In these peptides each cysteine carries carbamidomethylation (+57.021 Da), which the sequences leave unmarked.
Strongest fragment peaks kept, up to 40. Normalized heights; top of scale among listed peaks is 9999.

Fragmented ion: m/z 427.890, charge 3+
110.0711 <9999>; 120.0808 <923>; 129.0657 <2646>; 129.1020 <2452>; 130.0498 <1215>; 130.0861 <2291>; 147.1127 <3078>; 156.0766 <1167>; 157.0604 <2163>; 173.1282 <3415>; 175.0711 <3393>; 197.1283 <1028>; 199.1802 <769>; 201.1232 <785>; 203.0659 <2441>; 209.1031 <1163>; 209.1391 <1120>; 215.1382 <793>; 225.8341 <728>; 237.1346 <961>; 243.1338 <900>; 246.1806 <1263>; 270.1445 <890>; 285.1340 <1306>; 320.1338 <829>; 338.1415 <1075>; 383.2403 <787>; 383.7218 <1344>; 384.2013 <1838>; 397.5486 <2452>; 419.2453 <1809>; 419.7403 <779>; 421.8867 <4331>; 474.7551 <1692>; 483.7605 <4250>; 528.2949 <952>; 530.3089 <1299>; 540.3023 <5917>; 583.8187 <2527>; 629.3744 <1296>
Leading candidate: N[Deamidated]SLEAHVFHVK
Assignment confidence: 0.99
Other possibilities: none
Modifications: deamidation on N1
Monoisotopic mass: 1280.6513 Da
Intensity explained: 77%
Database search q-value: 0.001
Protein match: Heat shock 70 kDa protein 6 (HSPA6, P17066)
Residues: 542-552
Neutral mass: 1280.648 Da
Residues the ladder does not order: E4-A5
Identified fragments:
ion	m/z
imm(H)	110.0711
imm(F)	120.0808
y1-18	129.1020
y1-17	130.0861
y1	147.1127
internal SL-28	173.1282
a2	175.0711
internal SL	201.1232
b2	203.0659
internal AH	209.1031
internal HV-28	209.1391
internal LE-28	215.1382
internal HV	237.1346
internal LE	243.1338
y2	246.1806
internal FH	285.1340
y3	383.2403
y6^2	383.7218
internal HVF	384.2013
prec-18^3	421.8867
y8-18^2	474.7551
y8^2	483.7605
y4	530.3089
y9^2	540.3023
y10^2	583.8187
y5	629.3744

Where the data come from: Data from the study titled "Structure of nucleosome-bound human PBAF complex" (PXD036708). Source organism: Homo sapiens. The digesting enzyme was trypsin. Measured on Q Exactive (HCD).